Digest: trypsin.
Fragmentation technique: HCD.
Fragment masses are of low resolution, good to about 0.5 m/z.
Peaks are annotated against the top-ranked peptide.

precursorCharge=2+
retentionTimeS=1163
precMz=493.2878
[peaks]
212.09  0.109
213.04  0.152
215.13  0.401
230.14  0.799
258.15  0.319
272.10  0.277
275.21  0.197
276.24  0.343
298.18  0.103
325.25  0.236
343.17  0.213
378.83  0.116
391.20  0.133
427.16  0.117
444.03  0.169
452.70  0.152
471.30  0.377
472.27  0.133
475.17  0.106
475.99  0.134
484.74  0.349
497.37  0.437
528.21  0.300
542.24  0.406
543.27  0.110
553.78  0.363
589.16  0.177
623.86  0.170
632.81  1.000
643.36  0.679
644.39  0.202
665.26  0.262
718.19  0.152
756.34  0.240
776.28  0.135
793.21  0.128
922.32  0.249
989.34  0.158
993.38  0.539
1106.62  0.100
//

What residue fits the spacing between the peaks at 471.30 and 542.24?
With a residue mass of 71.04, alanine (A) matches the gap of 70.94.

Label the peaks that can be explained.
275.21 is y2, 471.30 is y4, 542.24 is y5, 643.36 is y6, 756.34 is y7, 378.83 is y7(2+), 230.14 is b2, 343.17 is b3, 444.03 is b4, 212.09 is b2-H2O, 213.04 is b2-NH3, 325.25 is b3-H2O, 427.16 is b4-NH3, 484.74 is precursor-H2O(2+), 472.27 is y4 iso1, 543.27 is y5 iso1, 644.39 is y6 iso1

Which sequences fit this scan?
DNLTAPVKK (prob. 0.99)

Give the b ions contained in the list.
b2, b3 and b4.